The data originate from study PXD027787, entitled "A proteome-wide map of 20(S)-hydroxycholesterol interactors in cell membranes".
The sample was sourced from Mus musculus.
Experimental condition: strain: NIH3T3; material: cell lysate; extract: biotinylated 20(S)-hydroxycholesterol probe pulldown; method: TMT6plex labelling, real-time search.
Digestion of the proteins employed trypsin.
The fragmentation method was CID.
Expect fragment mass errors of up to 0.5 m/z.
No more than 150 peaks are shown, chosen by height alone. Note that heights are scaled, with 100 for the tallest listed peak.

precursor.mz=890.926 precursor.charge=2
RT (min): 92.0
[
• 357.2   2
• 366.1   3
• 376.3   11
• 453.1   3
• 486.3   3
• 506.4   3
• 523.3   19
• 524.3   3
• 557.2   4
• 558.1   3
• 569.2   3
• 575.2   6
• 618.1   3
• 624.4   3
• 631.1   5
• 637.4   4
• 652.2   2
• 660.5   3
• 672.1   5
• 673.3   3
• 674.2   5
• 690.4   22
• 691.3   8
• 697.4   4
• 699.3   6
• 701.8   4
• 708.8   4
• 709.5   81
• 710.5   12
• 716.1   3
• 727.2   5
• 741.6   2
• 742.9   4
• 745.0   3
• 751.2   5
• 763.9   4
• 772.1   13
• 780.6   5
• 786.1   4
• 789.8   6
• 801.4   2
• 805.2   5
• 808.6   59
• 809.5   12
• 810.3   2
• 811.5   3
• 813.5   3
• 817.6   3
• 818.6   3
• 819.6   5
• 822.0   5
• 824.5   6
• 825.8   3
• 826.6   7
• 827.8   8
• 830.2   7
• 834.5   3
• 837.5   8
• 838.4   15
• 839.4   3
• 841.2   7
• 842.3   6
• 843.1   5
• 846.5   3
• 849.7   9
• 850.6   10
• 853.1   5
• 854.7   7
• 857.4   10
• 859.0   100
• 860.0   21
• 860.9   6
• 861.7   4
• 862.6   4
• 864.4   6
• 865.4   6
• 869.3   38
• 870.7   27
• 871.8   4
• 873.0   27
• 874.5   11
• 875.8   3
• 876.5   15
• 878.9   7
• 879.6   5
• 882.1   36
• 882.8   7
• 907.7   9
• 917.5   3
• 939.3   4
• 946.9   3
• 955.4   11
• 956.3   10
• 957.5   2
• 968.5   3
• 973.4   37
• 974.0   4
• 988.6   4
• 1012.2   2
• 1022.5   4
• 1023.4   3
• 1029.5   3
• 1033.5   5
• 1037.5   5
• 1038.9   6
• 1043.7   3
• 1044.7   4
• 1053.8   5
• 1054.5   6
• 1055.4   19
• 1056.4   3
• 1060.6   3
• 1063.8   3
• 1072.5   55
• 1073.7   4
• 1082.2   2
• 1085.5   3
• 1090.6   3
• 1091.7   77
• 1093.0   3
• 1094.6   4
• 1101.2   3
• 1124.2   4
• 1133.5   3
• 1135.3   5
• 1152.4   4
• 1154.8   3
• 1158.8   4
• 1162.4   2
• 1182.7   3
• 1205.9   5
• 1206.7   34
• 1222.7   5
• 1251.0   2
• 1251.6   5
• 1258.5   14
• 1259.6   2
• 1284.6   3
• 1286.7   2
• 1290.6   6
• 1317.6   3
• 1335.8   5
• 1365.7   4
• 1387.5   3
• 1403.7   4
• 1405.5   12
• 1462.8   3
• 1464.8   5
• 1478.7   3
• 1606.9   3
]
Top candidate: SDENEDPSVVGEFK(tmt) [confident]
Formula: C73[13C]4H118N17[15N]O30; Monoisotopic mass: 1779.8366 Da; Share of listed intensity explained: 46%; Bonds covered: 8 of 13; Protein: Myoferlin (Myof, Q69ZN7); Protein positions: 1495-1508
Identified fragments: 709.5 y4+, 1091.7 y8+, 808.6 y5+, 1072.5 b10+, 973.4 b9+, 882.1 precursor-H2O++, 1206.7 y9+, 690.4 b6+, 523.3 y2+, 1055.4 b10-NH3+, 838.4 y13-H2O++, 1258.5 b12+, 1405.5 b13+, 710.5 y4+ isotope, 809.5 y5+ isotope, 955.4 b9-H2O+, 874.5 b8+, 376.3 y1+, 857.4 b8-NH3+, 907.7 y6+, 691.3 b6+ isotope, 575.2 b5+, 1054.5 b10-H2O+, 1335.8 y10+, 557.2 b5-H2O+, 673.3 b6-NH3+, 524.3 y2+ isotope, 1056.4 b10-NH3+ isotope, 1259.6 b12+ isotope